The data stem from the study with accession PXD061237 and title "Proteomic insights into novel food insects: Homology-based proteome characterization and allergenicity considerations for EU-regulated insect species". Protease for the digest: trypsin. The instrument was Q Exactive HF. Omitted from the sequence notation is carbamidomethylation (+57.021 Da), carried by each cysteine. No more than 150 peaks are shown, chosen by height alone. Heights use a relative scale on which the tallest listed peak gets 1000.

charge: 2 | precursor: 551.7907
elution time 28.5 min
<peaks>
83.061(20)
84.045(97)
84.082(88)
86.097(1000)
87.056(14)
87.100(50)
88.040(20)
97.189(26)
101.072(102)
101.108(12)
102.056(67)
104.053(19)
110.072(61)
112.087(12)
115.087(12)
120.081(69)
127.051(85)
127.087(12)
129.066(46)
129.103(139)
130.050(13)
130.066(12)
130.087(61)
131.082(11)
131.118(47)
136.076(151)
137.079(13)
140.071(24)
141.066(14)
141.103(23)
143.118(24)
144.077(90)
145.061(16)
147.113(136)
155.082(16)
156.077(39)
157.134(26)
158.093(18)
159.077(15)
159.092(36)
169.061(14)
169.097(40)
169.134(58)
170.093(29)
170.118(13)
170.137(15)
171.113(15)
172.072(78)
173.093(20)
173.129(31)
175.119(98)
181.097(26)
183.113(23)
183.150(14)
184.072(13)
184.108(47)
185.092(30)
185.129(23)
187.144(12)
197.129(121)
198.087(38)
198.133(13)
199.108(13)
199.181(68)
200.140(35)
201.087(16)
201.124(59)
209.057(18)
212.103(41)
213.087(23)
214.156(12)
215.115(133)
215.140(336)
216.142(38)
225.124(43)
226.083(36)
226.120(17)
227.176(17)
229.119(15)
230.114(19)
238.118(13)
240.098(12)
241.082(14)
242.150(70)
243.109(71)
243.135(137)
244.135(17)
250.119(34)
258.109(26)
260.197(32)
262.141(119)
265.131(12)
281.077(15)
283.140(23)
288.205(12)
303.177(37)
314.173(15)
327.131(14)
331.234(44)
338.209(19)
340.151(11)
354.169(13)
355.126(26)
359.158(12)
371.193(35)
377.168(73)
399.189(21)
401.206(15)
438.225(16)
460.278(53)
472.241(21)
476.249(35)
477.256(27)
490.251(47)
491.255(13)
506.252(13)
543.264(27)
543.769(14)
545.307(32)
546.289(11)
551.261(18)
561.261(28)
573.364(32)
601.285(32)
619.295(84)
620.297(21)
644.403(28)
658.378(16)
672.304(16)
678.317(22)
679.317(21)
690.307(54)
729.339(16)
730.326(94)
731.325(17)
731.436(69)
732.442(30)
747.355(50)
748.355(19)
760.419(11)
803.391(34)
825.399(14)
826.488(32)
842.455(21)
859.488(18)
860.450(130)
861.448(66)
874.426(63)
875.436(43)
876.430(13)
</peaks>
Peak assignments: 147.113: y1+ +K, 262.141: y2+ +D, 377.168: y3+ +D, 490.251: y4+ +L, 619.295: y5+ +E, 747.355: y6+ +Q, 243.135: b2+ +EI, 129.103: y1-H2O+, 130.087: y1-NH3+, 359.158: y3-H2O+, 472.241: y4-H2O+, 601.285: y5-H2O+, 729.339: y6-H2O+, 730.326: y6-NH3+, 225.124: b2-H2O+, 338.209: b3-H2O+, 102.056: a1+, 215.140: a2+, 199.181: internal IL-CO, 201.124: internal LD-CO, 214.156: internal LQ-CO, 227.176: internal IL, 229.119: internal LD, 230.114: internal QE-CO, 240.098: internal QE-H2O, 242.150: internal LQ, 258.109: internal QE, 371.193: internal LQE, 84.045: imm. E-H2O, 84.082: imm. K-NH3, 86.097: imm. L/I, 88.040: imm. D, 101.072: imm. Q, 101.108: imm. K, 87.100: imm. L/I isotope, 216.142: a2+ isotope, 244.135: b2+ isotope, 491.255: y4+ isotope, 620.297: y5+ isotope, 731.325: y6-NH3+ isotope, 748.355: y6+ isotope
Candidate: EILQELDDK
Estimated probability: 99%
Modifications: none; Chemical formula: C47H79N11O19; Calculated mass: 1101.5554 Da; Error: +10.4 ppm; Bonds covered: 7 of 8